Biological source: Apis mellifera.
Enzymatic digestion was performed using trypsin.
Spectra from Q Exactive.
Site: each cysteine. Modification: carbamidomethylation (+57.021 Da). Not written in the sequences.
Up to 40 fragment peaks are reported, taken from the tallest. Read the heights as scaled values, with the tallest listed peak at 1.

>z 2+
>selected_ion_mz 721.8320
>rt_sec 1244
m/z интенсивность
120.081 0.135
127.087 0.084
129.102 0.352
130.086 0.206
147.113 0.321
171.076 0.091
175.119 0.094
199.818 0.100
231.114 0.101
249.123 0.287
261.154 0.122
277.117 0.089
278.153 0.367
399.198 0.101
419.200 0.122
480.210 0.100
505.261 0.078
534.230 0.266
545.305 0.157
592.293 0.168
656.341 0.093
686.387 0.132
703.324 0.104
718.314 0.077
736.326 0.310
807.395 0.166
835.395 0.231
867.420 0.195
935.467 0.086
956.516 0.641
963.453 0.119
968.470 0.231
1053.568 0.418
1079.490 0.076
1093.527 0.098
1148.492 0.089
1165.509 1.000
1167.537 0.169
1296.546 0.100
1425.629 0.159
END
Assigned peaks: {"147.113": "y1 +K", "278.153": "y2 +M", "480.210": "y4 +SD", "419.200": "b3 +RFD", "534.230": "b4 +D", "736.326": "b6 +TT", "835.395": "b7 +V", "963.453": "b8 +Q", "1165.509": "b10 +SD", "1296.546": "b11 +M", "129.102": "y1-H2O", "130.086": "y1-NH3", "718.314": "b6-H2O", "1148.492": "b10-NH3", "807.395": "a7", "120.081": "F immonium"}
Putative peptide: RFDDTTVQSDMK - 99%
Mods: none
Formula: C59H95N17O23S
Calculated monoisotopic mass: 1441.6507 Da
Source protein: Heat shock 70 kDa protein cognate 4 (410620, A0A7M6UVC2)
Position in protein: 77-88
Order not shown by the fragments: R1-D3, S9-D10